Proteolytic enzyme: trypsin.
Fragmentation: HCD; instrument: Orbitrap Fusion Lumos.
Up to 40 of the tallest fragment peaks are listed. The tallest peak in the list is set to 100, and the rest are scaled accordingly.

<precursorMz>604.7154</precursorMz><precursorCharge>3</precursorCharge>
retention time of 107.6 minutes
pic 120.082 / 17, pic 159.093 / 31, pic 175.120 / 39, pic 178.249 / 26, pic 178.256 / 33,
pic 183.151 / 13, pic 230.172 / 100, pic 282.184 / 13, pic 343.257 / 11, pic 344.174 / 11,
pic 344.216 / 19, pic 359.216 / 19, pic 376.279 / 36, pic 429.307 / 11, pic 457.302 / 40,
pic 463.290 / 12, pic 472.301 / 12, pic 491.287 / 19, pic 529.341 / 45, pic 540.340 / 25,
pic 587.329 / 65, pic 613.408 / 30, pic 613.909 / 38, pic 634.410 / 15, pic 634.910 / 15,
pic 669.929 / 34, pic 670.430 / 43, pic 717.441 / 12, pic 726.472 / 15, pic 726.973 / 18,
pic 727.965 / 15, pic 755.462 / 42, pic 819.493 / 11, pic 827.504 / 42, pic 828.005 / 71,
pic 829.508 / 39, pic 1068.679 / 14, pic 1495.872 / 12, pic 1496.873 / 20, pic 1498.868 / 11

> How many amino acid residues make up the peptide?
11 amino acid residues.

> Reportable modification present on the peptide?
Yes, namely a TMT 6/10/11-plex tag on the N-terminus and a TMT 6/10/11-plex tag on K5.

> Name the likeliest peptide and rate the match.
(tmt)-ELDLK(tmt)PLALWR (0.99)

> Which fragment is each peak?
imm. W = 159.093, y1 = 175.120, whole tag = 230.172, int PLA = 282.184, y2-NH3 = 344.174, b1 = 359.216, b2 = 472.301, b5++ = 529.341, b3 = 587.329, y8++ = 613.408, y8++ 13C = 613.909, b7++ = 634.410, b7++ 13C = 634.910, b8++ = 669.929, b8++ 13C = 670.430, b9++ = 726.472, b9++ 13C = 726.973, y6 = 755.462

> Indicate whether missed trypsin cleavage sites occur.
None.

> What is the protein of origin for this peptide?
Acetyl-CoA acetyltransferase (Dhaf_4531, B8FWN4), residues 258 to 268.

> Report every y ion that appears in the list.
y1, y6 and y8.

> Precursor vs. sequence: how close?
Theory gives m/z 604.7098; the error is then +9.3 ppm.